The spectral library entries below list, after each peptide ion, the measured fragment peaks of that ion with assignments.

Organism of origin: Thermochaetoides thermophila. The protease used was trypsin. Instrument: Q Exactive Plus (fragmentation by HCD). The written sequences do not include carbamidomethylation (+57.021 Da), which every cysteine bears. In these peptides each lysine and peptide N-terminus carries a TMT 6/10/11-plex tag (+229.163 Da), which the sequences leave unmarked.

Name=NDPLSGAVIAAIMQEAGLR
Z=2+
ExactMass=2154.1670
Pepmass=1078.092
M/Z	rel. int.	label
459.239	100.0	b2
1697.940	39.3	y17 M+1
1696.935	34.7	y17
1069.578	18.8	precursor-NH3 2+
983.534	12.9	b8
344.212	12.0	b1
1399.768	11.4	y14
884.465	11.3	b7
173.464	11.1
230.169	10.8	whole tag
1172.646	10.7	y11
416.260	10.1	y4
669.375	9.9	b4
1486.804	9.7	y15
1059.556	8.9	y10
1096.617	8.7	b9
175.119	7.3	y1
804.402	6.8	y7
756.405	6.8	b5
387.254	6.7
1167.653	6.6	b10
1238.693	6.5	b11
1069.078	6.4	precursor-H2O 2+
119.842	6.3
1271.716	5.4	y12
988.523	5.0	y9
917.489	4.9	y8
119.787	4.7
813.428	4.2	b6
119.898	3.9
1351.773	3.9	b12
1343.747	3.6	y13 M+1
584.331	3.4
119.848	3.3
1342.751	3.2	y13
492.270	3.0
641.381	3.0	a4
458.235	3.0
1931.852	2.9
316.217	2.8	a1
619.849	2.7
173.474	2.5
119.792	2.5
119.904	2.5
345.220	2.5	y3
1812.979	2.3
738.395	2.3	b5-H2O
399.234	2.2	y4-NH3
545.304	2.2	y5
1599.882	2.1	y16
376.274	2.0
362.223	2.0
556.291	1.9	b3
780.458	1.8
158.091	1.7	y1-NH3
673.362	1.7	y6
1697.670	1.7
856.469	1.7	a7
1679.929	1.6
525.300	1.6	internal PLSGAV
1483.800	1.5
442.210	1.5	b2-NH3
676.390	1.4
843.518	1.3
END
Est. probability: 99%

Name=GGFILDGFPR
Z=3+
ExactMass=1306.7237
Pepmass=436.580
M/Z	rel. int.	label
491.280	100.0	b3
476.260	57.2	y4
591.287	49.0	y5
604.364	45.7	b4
463.285	45.6	a3
255.145	29.1	y2-NH3
576.370	20.9	a4
344.212	19.5	b2
704.372	16.7	y6
272.171	13.8	y2
120.081	11.6	immonium F
175.119	5.8	y1
490.275	4.2
573.277	4.1	y5-H2O
229.118	3.2	internal LD
419.239	3.2	y3
212.139	3.0
686.361	2.9	y6-H2O
140.082	2.9
158.092	2.4	y1-NH3
316.217	2.4	a2
603.362	2.2
115.086	2.0
717.447	1.8	b5
230.169	1.8	whole tag
574.262	1.7	y5-NH3
201.123	1.7	internal LD-CO
286.139	1.7	internal LDG
462.283	1.7
177.102	1.5
230.150	1.5
287.191	1.4	b1
402.211	1.3	y3-NH3
173.469	1.3
387.202	1.2
112.087	1.1	immonium R-NH3
575.367	1.1
183.113	1.0
END
Est. probability: 99%